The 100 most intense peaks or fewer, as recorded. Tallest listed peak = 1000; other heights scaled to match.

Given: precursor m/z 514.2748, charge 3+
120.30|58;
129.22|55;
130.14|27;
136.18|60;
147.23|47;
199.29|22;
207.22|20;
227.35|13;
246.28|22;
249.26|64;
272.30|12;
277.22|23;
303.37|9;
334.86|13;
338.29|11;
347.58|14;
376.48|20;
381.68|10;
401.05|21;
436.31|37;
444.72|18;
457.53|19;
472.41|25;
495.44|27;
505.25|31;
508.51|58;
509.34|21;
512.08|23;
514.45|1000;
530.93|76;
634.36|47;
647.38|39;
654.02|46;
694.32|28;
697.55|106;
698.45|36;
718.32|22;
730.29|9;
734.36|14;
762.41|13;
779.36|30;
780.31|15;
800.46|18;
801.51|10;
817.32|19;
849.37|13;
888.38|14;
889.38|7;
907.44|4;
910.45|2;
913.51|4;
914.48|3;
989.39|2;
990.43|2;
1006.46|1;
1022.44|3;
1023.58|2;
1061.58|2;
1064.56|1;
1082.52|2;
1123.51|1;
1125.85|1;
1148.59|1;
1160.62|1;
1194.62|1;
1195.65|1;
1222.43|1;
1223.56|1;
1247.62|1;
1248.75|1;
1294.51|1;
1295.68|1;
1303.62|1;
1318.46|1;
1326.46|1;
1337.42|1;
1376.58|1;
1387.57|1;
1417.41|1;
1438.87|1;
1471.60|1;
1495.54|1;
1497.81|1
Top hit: FSSRGPFKDTATVK (99%)
Theoretical neutral mass: 1539.8045 Da
Precursor error: -1.3 ppm
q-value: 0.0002
Source protein: Cadherin-8 (Cdh8, P97291)
Species: Mus musculus
Measured neutral mass: 1539.803 Da
Stretches of unproven order: S3-F7, T10-A11
Interpreted peaks:
147.23,y1 +K
246.28,y2 +V
634.36,y6
762.41,y7 +K
654.02,y12^2
436.31,y12^3
697.55,y13^2 +S
779.36,b7
907.44,b8 +K
303.37,b8^3
1022.44,b9 +D
512.08,b9^2
1194.62,b11 +TA
1295.68,b12 +T
129.22,y1-H2O
989.39,y9-NH3
207.22,a2
508.51,p-H2O^3
120.30,imm(F)
780.31,b7+i
1023.58,b9+i
1195.65,b11+i

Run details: The biological material was derived from Mus musculus. Brain subcellular fractionation gave CHAPS-solubilised synaptic membranes; co-IP used anti-CTNND2 or IgG cross-linked to protein G magnetic beads; on-bead trypsin/LysC digestion; C18 StageTip desalting; LC-MS/MS on an Orbitrap Fusion. Recorded for this sample: strain: Swiss; material: brain synaptic membrane fraction; time: postnatal day 15. The proteins underwent trypsin digestion. Spectra were acquired by HCD fragmentation; the instrument was Orbitrap Fusion. Low-resolution MS/MS; allow 0.5 m/z on fragment masses.